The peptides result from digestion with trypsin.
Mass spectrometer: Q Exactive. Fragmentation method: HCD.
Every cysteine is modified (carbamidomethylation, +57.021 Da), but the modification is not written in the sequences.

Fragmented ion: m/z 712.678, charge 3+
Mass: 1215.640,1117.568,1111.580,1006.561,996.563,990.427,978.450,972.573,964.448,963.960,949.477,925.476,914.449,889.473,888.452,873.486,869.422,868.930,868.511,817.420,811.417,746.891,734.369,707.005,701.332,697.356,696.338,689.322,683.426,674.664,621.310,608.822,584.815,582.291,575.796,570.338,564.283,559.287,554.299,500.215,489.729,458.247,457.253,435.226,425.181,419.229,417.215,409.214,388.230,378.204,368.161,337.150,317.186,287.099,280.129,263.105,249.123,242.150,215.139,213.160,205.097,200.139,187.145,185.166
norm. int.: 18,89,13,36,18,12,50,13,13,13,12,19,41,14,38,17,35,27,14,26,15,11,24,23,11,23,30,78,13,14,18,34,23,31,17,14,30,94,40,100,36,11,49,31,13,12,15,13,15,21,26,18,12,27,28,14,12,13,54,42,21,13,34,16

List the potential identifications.
NGDLDEVKDYVAKGEDVNR
Certainty: firm
Next best: none found

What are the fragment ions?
{"y3": 388.230, "y6": 689.322, "y7": 817.420, "y7^2": 409.214, "y8": 888.452, "y10^2": 575.796, "y12^2": 697.356, "y13^2": 746.891, "y14^2": 811.417, "y15^2": 868.930, "y16^2": 925.476, "y18^3": 674.664, "b3": 287.099, "p-NH3^3": 707.005}